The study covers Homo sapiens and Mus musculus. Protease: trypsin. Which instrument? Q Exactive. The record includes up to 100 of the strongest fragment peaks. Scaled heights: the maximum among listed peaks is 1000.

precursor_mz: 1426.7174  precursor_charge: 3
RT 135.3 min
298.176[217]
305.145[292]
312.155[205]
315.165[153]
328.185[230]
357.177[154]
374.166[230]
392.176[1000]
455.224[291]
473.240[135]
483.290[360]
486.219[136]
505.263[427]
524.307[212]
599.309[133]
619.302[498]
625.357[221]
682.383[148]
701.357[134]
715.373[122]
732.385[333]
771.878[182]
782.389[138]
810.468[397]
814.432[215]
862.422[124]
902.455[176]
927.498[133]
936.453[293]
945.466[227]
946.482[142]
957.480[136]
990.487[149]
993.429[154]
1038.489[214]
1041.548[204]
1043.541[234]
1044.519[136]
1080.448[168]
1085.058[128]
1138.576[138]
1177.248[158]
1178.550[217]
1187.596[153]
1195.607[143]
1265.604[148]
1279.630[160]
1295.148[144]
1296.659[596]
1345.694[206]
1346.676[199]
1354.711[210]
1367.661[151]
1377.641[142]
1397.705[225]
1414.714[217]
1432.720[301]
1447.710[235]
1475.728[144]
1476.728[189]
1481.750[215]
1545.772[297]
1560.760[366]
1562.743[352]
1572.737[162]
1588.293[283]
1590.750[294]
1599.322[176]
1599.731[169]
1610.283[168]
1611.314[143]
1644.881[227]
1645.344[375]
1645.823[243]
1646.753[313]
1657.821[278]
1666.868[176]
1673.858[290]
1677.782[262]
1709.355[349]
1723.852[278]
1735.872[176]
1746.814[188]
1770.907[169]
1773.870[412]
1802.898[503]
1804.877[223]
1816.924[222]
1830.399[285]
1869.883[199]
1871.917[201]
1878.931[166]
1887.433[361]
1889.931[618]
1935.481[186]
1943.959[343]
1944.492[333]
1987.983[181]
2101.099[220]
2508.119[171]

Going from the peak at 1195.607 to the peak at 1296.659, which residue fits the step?
Measured gap 101.052 versus residue mass 101.048: a match to threonine (T).

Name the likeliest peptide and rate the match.
VIDPVTGKPC[Carbamidomethyl]AGTTYLESPLSSETTQLSKNLEELNISSAQ
Confidence in the match: 99%
Could also be: none in contention

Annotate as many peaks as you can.
y4 (392.176); b18 (1889.931); b13 (1296.659); b17 (1802.898); y6 (619.302); y5 (505.263); b33 2+ (1773.870); b8 (810.468); b15 (1560.760); b35 2+ (1887.433); PVTGK internal (483.290); b32 2+ (1709.355); b36 2+ (1943.959); y7 (732.385); y13 (1432.720); b18-H2O 2+ (936.453); y3 (305.145); b16 (1673.858); b34 2+ (1830.399); b30 2+ (1588.293); y31-NH3 2+ (1677.782); b3 (328.185); y4-H2O (374.166); b18 2+ (945.466); b14 (1397.705); b6 (625.357); y13-H2O (1414.714); PVT internal (298.176); b5 (524.307); y12 (1345.694); DPV internal (312.155); b18-H2O (1871.917); b36-NH3 2+ (1935.481); b15-H2O 2+ (771.878); y18-NH3 (1987.983); b35-NH3 2+ (1878.931); b13-NH3 (1279.630); NLE internal (357.177); NIS internal (315.165); b7 (682.383); b12 (1195.607); b11 (1138.576); NLEE internal (486.219); b21-H2O 2+ (1085.058)

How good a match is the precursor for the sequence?
Calculation gives m/z 1426.7160, hence an error of +1.0 ppm.

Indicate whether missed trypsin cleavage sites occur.
Missed cleavages: 1; C-terminal to K29.

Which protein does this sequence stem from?
Small ribosomal subunit protein uS17m (MRPS17, Q9Y2R5, Homo sapiens), residues 91 to 130.

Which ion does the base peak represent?
The peak at m/z 392.176 is y4: the last 4 residues (SSAQ), charge 1+.